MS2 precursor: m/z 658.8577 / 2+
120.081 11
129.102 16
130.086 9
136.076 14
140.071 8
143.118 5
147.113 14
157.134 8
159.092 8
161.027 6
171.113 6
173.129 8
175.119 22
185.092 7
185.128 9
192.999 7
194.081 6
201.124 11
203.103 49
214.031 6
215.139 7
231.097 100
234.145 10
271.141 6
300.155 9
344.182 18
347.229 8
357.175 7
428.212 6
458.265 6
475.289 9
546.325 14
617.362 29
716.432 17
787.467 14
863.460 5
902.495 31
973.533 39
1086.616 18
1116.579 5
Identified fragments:
| m/z | ion |
|---|---|
| 129.102 | y1-H2O |
| 130.086 | y1-NH3 |
| 143.118 | internal AV-CO |
| 147.113 | y1 |
| 157.134 | internal IA-CO |
| 171.113 | internal AV |
| 173.129 | internal LS-CO |
| 185.128 | internal IA |
| 201.124 | internal LS |
| 203.103 | a2 |
| 231.097 | b2 |
| 234.145 | y2 |
| 271.141 | internal AAQ |
| 300.155 | internal IAD |
| 344.182 | b3 |
| 347.229 | y3 |
| 357.175 | internal ADAV |
| 458.265 | y4-NH3 |
| 475.289 | y4 |
| 546.325 | y5 |
| 617.362 | y6 |
| 716.432 | y7 |
| 787.467 | y8 |
| 902.495 | y9 |
| 973.533 | y10 |
| 1086.616 | y11 |
Best hit: TEIADAVAAQLSK, high
Elemental formula: C56H97N15O21
Calculated monoisotopic mass: 1315.6983 Da
Mass error: +1.9 ppm
Share of listed intensity explained: 80%
Neutral mass: 1315.701 Da
Order taken from the database: T1-E2

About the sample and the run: Enzyme used for proteolysis: trypsin. For these measurements the instrument was Q Exactive HF and fragmentation was done by HCD.